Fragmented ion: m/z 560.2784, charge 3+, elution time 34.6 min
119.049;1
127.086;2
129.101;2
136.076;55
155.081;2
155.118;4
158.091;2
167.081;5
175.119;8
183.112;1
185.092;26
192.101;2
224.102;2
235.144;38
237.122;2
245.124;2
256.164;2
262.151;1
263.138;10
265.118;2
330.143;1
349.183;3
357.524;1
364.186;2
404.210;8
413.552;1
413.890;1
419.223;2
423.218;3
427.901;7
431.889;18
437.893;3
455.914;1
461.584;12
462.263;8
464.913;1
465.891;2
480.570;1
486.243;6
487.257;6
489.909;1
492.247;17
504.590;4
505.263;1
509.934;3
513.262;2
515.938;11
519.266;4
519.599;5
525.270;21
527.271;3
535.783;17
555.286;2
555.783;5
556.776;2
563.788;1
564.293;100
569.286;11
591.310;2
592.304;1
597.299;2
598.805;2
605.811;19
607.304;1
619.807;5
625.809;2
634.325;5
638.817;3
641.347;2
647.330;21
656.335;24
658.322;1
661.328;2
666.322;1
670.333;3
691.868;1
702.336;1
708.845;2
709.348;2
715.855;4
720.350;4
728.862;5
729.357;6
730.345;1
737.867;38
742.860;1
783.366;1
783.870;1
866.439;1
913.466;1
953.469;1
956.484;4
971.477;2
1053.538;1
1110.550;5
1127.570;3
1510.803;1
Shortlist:
  VYTM(cam)GPPREELSSR (90%)
Chemical formula: C71H115N21O24S
Theoretical neutral mass: 1677.8145 Da
Error: -0.6 ppm
Share of listed intensity explained: 45%
Bonds covered: 11 of 13
Assigned peaks: y10++ (564.293), imm(Y) (136.076), a2 (235.144), y9++ (535.783), b2 (263.138), y4 (462.263), y1 (175.119), y8++ (487.257), y10-NH3++ (555.783), y10-NH3 (1110.550), y8-NH3 (956.484), y6 (720.350), y10 (1127.570), y3 (349.183), y9-NH3++ (527.271), y5 (591.310), y1-NH3 (158.091), y10-H2O++ (555.286), internal YT (265.118), internal YT-CO (237.122), internal GP-CO (127.086), b3 (364.186), b12++ (709.348), y12++ (708.845), internal GP (155.081), y6-H2O (702.336), y2 (262.151), y9-NH3 (1053.538), y11++ (658.322)

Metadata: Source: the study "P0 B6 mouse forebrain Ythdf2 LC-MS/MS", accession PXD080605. Source organism: Mus musculus. Sample details: strain: C57BL/6; material: forebrain; time: postnatal day 0; genotype: wild type; treatment: Ythdf2 antibody pull-down; extract: co-immunoprecipitation, in-gel digest. The protease here was trypsin. Note that the data were acquired on Q Exactive Plus with HCD fragmentation.